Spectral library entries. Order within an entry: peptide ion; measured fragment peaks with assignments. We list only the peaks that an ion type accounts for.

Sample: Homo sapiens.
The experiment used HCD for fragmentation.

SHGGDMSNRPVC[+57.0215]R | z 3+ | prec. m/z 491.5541
[104.053,2%][Imm-M]  [110.071,17%][Imm-H]  [112.087,2%][Imm-R-NH3]  [158.092,2%][y1-NH3]  [167.093,7%][int(HG-CO)]  [175.119,8%][y1]
[195.088,9%][int(HG)]  [197.103,10%][a2]  [207.087,4%][b2-H2O]  [225.098,46%][b2]  [230.077,2%][int(GGD)]  [264.108,2%][b3-H2O]
[266.138,1%][y4++]  [282.119,3%][b3]  [318.123,2%][y2-NH3]  [335.150,2%][y2]  [367.136,2%][int(HGGD)]  [392.700,1%][y6-NH3++]
[434.220,1%][y3]  [454.166,3%][b5]  [462.543,32%][y12+++]  [485.551,3%][precursor-H2O+++]  [501.733,1%][y8-NH3++]  [510.247,29%][y8++]
[531.270,12%][y4]  [567.760,2%][y9++]  [596.272,11%][y10++]  [615.778,2%][y11-H2O++]  [616.272,4%][y11-NH3++]  [624.782,100%][y11++]
[784.385,2%][y6-NH3]  [871.420,3%][y7-NH3]
P(correct): 99%

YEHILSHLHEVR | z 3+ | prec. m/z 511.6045
[110.072,55%][Imm-H]  [136.076,49%][Imm-Y]  [175.120,10%][y1]  [223.156,28%][int(HI-CO)]  [225.099,5%][int(SH)]  [249.098,5%][int(EH-H2O)]
[251.151,11%][int(HI)]  [265.120,36%][a2]  [267.109,5%][int(EH)]  [270.649,21%][y4++]  [274.188,29%][y2]  [327.190,18%][y5++]
[395.724,8%][y6++]  [403.234,18%][y3]  [414.236,100%][y10+++]  [430.174,29%][b3]  [439.237,12%][y7++]  [440.720,10%][b7++]
[451.272,5%][int(HILS)]  [495.779,31%][y8++]  [540.293,66%][y4]  [552.324,51%][y9++]  [620.852,30%][y10++]  [653.372,31%][y5]
[685.379,6%][y11++]  [725.354,6%][b6-H2O]  [877.462,27%][y7]  [990.555,23%][y8]
P(correct): 99%

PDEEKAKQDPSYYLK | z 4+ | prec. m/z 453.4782
[129.103,81%][y1-H2O]  [130.087,34%][y1-NH3]  [136.076,100%][Imm-Y]  [147.113,40%][y1]  [185.092,23%][a2]  [200.140,3%][int(KA)]
[213.088,31%][b2]  [217.083,8%][int(DE-CO)]  [242.187,6%][y2-H2O]  [245.078,7%][int(DE)]  [249.161,17%][int(YL-CO)]  [251.104,3%][int(SY)]
[260.198,23%][y2]  [277.156,3%][int(YL)]  [299.141,17%][int(YY-CO)]  [327.135,20%][int(YY)]  [330.146,4%][int(PSY-H2O)]  [342.131,8%][b3]
[348.159,4%][int(PSY)]  [374.121,4%][int(DEE)]  [414.167,5%][int(SYY)]  [423.263,23%][y3]  [471.175,8%][b4]  [586.326,20%][y4]
[673.360,13%][y5]  [770.412,15%][y6]
P(correct): 99%

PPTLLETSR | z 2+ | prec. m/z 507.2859
[158.093,6%][y1-NH3]  [175.120,41%][y1]  [294.181,9%][int(PTL-H2O)]  [296.162,6%][b3]  [312.193,7%][int(PTL)]  [363.201,15%][y3]
[458.761,77%][y8++]  [492.245,25%][y4]  [498.284,7%][precursor-H2O++]  [605.329,58%][y5]  [718.410,58%][y6]  [819.461,60%][y7]
[916.513,100%][y8]
P(correct): 99%

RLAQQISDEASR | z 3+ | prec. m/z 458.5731
[112.087,1%][Imm-R-NH3]  [157.107,3%][y1-H2O]  [158.091,5%][y1-NH3]  [175.070,3%][int(SD-CO)]  [175.118,14%][y1]  [200.102,2%][int(AQ)]
[201.122,1%][int(IS)]  [203.065,7%][int(SD)]  [235.146,22%][b4++]  [242.196,4%][a2]  [245.075,3%][int(DE)]  [245.122,4%][y2-NH3]
[262.150,7%][y2]  [270.190,12%][b2]  [290.662,3%][b5-NH3++]  [299.175,7%][b5++]  [313.232,7%][a3]  [316.159,1%][y3-NH3]
[332.106,3%][int(SDE)]  [333.184,24%][y3]  [341.227,44%][b3]  [390.720,1%][b7-NH3++]  [399.233,3%][b7++]  [441.292,9%][a4]
[444.218,9%][y4-H2O]  [452.258,3%][b4-NH3]  [462.227,50%][y4]  [469.285,61%][b4]  [560.230,1%][y5-NH3]  [569.349,25%][a5]
[577.254,26%][y5]  [580.318,12%][b5-NH3]  [597.343,100%][b5]  [646.273,6%][y6-H2O]  [664.285,99%][y6]  [682.432,8%][a6]
[710.429,6%][b6]  [759.360,1%][y7-H2O]  [777.368,9%][y7]
P(correct): 99%

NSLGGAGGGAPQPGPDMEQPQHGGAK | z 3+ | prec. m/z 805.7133
[174.087,8%][a2]  [202.082,18%][b2]  [226.118,25%][int(PQ)]  [297.155,14%][b3-H2O]  [298.140,5%][b3-NH3]  [315.166,24%][b3]
[332.192,12%][y4]  [367.161,14%][int(PGPD)]  [411.193,5%][b5-H2O]  [469.254,10%][y5]  [483.222,6%][b6-NH3]  [500.249,4%][b6]
[539.254,5%][b7-H2O]  [596.278,5%][b8-H2O]  [627.243,6%][int(PGPDME)]  [647.794,12%][y12++]  [653.302,12%][b9-H2O]  [694.363,43%][y7]
[715.831,6%][y14-H2O++]  [724.339,7%][b10-H2O]  [724.833,100%][y14++]  [742.351,6%][b10]  [780.353,7%][y15-NH3++]  [822.420,6%][y8]
[828.388,4%][y16-H2O++]  [837.388,60%][y16++]  [872.908,7%][y17++]  [901.420,7%][y18++]  [929.929,8%][y19++]  [950.433,6%][b12-NH3]
[951.467,9%][y9]  [958.439,26%][y20++]  [967.463,5%][b12]  [993.947,7%][y21++]  [1022.468,11%][y22++]  [1050.980,32%][y23++]
[1082.506,13%][y10]  [1294.585,13%][y12]  [1351.615,9%][y13]  [1430.647,7%][y14-H2O]  [1448.662,82%][y14]  [1673.762,12%][y16]
P(correct): 99%